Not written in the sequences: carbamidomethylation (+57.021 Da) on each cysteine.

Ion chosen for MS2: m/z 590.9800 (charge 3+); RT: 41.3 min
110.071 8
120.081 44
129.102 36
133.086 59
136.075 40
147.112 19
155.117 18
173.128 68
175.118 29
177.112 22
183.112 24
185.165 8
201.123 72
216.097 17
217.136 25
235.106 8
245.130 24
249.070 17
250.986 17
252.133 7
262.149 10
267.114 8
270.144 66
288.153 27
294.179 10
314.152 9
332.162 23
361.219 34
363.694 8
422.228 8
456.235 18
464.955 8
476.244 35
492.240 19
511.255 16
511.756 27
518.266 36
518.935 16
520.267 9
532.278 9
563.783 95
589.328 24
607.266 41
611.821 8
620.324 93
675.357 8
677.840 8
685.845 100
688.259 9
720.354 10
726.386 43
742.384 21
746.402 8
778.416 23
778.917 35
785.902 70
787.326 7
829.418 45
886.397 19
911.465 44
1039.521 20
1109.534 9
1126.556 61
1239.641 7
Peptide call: LSSLMLSQGQHLDVSR [0.90]
Modifications: none | Molecular formula: C74H127N23O25S | Monoisotopic mass: 1769.9094 Da | Backbone bonds with an ion: 14 of 15 | Measured neutral mass: 1769.918 Da
Peak labels: y1+ (175.12) | y2+ (262.15) | y3+ (361.22) | y4+ (476.24) | y5+ (589.33) | y6+ (726.39) | y6++ (363.69) | y8+ (911.47) | y8++ (456.24) | y9+ (1039.52) | y9++ (520.27) | y10+ (1126.56) | y10++ (563.78) | y11+ (1239.64) | y11++ (620.32) | y12++ (685.85) | y13++ (742.38) | y14++ (785.90) | y15++ (829.42) | b2+ (201.12) | b3+ (288.15) | b5+ (532.28) | y9-H2O++ (511.26) | y9-NH3++ (511.76) | y10-NH3+ (1109.53) | b2-H2O+ (183.11) | b3-H2O+ (270.14) | a2+ (173.13) | int(SQ) (216.10) | int(LM-CO) (217.14) | int(LM) (245.13) | int(SLM-H2O) (314.15) | int(SLM) (332.16) | imm(H) (110.07)

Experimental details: The specimen is from Homo sapiens. Proteins were subjected to digestion with trypsin. The peptide ions were fragmented by HCD.